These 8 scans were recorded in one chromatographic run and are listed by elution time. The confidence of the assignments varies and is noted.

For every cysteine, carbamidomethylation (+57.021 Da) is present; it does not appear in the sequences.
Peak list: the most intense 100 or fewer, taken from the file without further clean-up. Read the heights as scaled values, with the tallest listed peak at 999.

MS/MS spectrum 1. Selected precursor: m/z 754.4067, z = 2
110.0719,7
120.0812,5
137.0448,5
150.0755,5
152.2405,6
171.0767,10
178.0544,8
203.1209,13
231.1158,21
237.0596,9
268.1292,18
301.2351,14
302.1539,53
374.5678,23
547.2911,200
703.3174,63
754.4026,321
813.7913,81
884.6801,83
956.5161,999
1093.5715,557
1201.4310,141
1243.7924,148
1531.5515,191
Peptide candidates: {"MVALHGAELNPSIR": "fairly high, 90%"}
Intensity explained: 73%
Assignments:
m/z 956.5161: y9
m/z 1093.5715: y10
m/z 754.4026: p++
m/z 547.2911: y10++
m/z 302.1539: b3
m/z 231.1158: b2
m/z 203.1209: a2
m/z 110.0719: imm. H

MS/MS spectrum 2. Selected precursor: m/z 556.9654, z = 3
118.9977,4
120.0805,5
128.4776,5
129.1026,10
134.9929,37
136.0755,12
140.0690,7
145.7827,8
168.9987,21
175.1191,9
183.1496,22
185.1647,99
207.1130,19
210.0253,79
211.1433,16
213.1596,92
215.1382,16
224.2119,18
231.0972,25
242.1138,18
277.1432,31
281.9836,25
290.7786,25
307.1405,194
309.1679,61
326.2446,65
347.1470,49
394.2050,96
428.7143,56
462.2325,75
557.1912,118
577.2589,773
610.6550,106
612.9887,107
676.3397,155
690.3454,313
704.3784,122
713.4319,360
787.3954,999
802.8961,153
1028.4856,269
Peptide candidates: {"IVIVTDPGSPLDESAR": "fairly high, 90%"}
Intensity explained: 56%
Assignments:
m/z 787.3954: y7
m/z 577.2589: y5
m/z 690.3454: y6
m/z 185.1647: a2
m/z 394.2050: y7++
m/z 213.1596: b2
m/z 462.2325: y4
m/z 326.2446: b3
m/z 428.7143: y8-H2O++
m/z 183.1496: int PL-CO
m/z 242.1138: int PGS
m/z 211.1433: int PL
m/z 175.1191: y1

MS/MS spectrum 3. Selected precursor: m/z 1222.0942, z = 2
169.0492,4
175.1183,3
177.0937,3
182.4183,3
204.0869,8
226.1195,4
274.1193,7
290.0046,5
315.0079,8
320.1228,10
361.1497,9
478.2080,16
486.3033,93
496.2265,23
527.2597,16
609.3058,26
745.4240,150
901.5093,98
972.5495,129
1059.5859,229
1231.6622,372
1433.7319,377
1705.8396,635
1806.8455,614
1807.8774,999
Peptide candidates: {"YSSWITGNTSDATSAGVTGTPTLR": "fairly high, 90%"}
Intensity explained: 55%
Assignments:
m/z 1705.8396: y18
m/z 1433.7319: y15
m/z 1231.6622: y13
m/z 1059.5859: y11
m/z 745.4240: y7
m/z 972.5495: y10
m/z 901.5093: y9
m/z 486.3033: y4
m/z 320.1228: b3-H2O
m/z 361.1497: int SSW
m/z 274.1193: int SW
m/z 175.1183: y1

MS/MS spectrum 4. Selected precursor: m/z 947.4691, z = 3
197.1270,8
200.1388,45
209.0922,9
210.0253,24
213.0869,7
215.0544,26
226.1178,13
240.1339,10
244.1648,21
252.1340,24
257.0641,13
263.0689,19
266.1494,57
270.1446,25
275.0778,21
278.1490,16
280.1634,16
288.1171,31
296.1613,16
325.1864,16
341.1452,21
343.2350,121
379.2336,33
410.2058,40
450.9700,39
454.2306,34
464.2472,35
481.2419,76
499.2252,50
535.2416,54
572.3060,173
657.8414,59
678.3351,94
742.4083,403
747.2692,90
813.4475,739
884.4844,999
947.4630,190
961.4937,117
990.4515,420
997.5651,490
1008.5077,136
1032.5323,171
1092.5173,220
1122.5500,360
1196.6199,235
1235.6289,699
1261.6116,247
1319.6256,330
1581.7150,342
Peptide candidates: {"NLPSGHGLNAATGEYVDM[+15.9949]LAAGINDPVK": "fairly high, 90%"}
Intensity explained: 53%
Assignments:
m/z 884.4844: y9
m/z 813.4475: y8
m/z 997.5651: y10
m/z 742.4083: y7
m/z 1319.6256: b14
m/z 947.4630: p+++
m/z 572.3060: y5
m/z 1032.5323: b11
m/z 343.2350: y3
m/z 961.4937: b10
m/z 481.2419: b10++
m/z 200.1388: a2
m/z 288.1171: int TGE
m/z 263.0689: int DM[+15.9949]
m/z 325.1864: b3
m/z 197.1270: int PV
m/z 213.0869: int DP

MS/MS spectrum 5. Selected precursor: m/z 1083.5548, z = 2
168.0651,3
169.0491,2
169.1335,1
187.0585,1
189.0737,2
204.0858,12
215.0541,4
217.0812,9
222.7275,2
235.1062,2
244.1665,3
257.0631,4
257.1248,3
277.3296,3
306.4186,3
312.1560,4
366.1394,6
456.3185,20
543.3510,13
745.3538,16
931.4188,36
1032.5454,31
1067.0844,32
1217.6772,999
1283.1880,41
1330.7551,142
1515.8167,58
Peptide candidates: {"SEFSEAGQIPVDSIYSPVLK": "fairly high, 90%"}
Intensity explained: 85%
Assignments:
m/z 1217.6772: y11
m/z 1330.7551: y12
m/z 931.4188: b9-H2O
m/z 456.3185: y4
m/z 543.3510: y5
m/z 217.0812: b2
m/z 312.1560: int PVD
m/z 257.1248: int AGQ
m/z 235.1062: int FS

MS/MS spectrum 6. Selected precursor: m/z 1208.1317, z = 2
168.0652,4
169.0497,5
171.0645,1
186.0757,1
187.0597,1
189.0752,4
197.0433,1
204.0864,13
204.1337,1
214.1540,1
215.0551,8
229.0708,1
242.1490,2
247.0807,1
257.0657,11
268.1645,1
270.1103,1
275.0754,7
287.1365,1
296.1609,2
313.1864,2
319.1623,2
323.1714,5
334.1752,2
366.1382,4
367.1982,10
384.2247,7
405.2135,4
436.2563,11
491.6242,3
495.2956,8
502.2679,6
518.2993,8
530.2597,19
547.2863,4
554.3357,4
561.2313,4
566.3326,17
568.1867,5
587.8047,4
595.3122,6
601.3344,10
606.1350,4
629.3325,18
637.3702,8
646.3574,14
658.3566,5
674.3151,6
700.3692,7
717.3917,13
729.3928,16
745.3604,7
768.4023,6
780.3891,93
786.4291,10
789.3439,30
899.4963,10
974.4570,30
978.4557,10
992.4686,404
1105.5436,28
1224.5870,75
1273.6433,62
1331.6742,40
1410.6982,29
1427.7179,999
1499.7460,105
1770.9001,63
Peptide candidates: {"QLAAYVASLAPGPAIPDGQYLDGK": "fairly high, 90%"}
Intensity explained: 78%
Assignments:
m/z 1427.7179: y14
m/z 992.4686: y9
m/z 780.3891: y7
m/z 1273.6433: y12
m/z 974.4570: y9-H2O
m/z 1410.6982: y14-NH3
m/z 1105.5436: y10
m/z 530.2597: b5-NH3
m/z 629.3325: b6-NH3
m/z 646.3574: b6
m/z 717.3917: b7
m/z 436.2563: int PGPAI
m/z 899.4963: b9-H2O
m/z 367.1982: b4-NH3
m/z 700.3692: b7-NH3
m/z 384.2247: b4
m/z 595.3122: y5
m/z 674.3151: int PDGQYL
m/z 323.1714: int APGP
m/z 561.2313: int PDGQY
m/z 547.2863: b5
m/z 405.2135: int QYL
m/z 296.1609: b3-NH3
m/z 313.1864: b3
m/z 242.1490: b2
m/z 319.1623: y3
m/z 334.1752: int AYV
m/z 214.1540: a2
m/z 270.1103: int PDG
m/z 204.1337: y2

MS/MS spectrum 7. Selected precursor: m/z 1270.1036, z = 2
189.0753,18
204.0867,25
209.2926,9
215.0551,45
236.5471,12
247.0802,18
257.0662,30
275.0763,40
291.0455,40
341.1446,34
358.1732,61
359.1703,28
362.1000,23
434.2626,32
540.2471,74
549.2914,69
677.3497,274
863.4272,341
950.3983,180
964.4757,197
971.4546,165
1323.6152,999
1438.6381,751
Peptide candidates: {"QSAAQAGFNLIDSNSATWGADLSSK": "fairly high, 90%"}
Intensity explained: 87%
Assignments:
m/z 1323.6152: y13
m/z 1438.6381: y14
m/z 863.4272: y8
m/z 677.3497: y7
m/z 964.4757: y9
m/z 971.4546: b10-NH3
m/z 540.2471: b6-NH3
m/z 549.2914: y5
m/z 358.1732: b4
m/z 341.1446: b4-NH3
m/z 434.2626: y4
m/z 359.1703: int ATW

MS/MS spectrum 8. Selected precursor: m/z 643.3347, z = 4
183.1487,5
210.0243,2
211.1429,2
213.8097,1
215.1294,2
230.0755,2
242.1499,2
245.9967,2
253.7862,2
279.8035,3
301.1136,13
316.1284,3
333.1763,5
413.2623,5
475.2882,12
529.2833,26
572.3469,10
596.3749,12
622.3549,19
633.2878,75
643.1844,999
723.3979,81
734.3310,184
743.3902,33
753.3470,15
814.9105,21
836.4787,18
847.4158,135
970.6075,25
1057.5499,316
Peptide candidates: {"GIIQALTSAGVANDAMPIITGQDGEK": "low, 60%"}
Assignments:
m/z 1057.5499: y10
m/z 734.3310: y7
m/z 847.4158: y8
m/z 633.2878: y6
m/z 529.2833: y10++
m/z 301.1136: int AND
m/z 596.3749: b6
m/z 333.1763: y3
m/z 183.1487: int PI-CO
m/z 211.1429: int PI
m/z 242.1499: int IQ
m/z 230.0755: int ND

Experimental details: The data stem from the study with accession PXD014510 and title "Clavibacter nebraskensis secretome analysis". Organism of origin: Clavibacter nebraskensis NCPPB 2581. Secretomes of a highly aggressive and a weakly aggressive Clavibacter nebraskensis strain were compared after growth in host (corn) and non-host (tomato) xylem sap. The design crosses two strains with two xylem sap media, with biological replicates, analysed by bottom-up proteomics. Conditions of this sample: material: bacterial secretome; strain: DOAB232 (weakly aggressive); medium: tomato xylem sap (non-host). The digest was prepared with trypsin. The instrument in this experiment was Q Exactive.